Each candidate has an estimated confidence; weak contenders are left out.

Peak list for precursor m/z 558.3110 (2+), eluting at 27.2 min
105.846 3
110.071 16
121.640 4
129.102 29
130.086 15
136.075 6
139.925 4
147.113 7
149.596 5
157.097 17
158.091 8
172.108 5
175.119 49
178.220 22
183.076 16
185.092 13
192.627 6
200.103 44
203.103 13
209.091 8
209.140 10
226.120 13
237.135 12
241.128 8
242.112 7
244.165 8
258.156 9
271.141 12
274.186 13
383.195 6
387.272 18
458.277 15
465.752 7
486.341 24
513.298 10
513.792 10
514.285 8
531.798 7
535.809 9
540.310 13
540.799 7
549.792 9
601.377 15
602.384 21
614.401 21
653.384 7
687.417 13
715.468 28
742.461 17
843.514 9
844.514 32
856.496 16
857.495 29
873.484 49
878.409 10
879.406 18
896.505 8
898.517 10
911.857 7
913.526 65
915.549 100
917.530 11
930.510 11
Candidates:
- TTGNQQVLVR (confidence 0.99)
Elemental formula: C46H82N16O16
Monoisotopic mass: 1114.6095 Da
Bonds covered: 8 of 9
Organism: Homo sapiens
Neutral mass: 1114.607 Da
Order taken from the database: none
Explained peaks: 158.091: y1-NH3, 175.119: y1, 185.092: b2-H2O, 203.103: b2, 242.112: b3-H2O, 274.186: y2, 387.272: y3, 486.341: y4, 549.792: parent-NH3^2, 614.401: y5, 742.461: y6, 856.496: y7, 896.505: y8-NH3, 913.526: y8

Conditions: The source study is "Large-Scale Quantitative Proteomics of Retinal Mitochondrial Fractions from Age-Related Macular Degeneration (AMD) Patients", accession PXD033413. The sample was prepared from Homo sapiens. Sample conditions: material: retinal pigment epithelium, organelle-enriched fraction; clinical group: early AMD (Minnesota Grading System stage 2). The proteins were cleaved with trypsin. Which instrument? Orbitrap Fusion Lumos.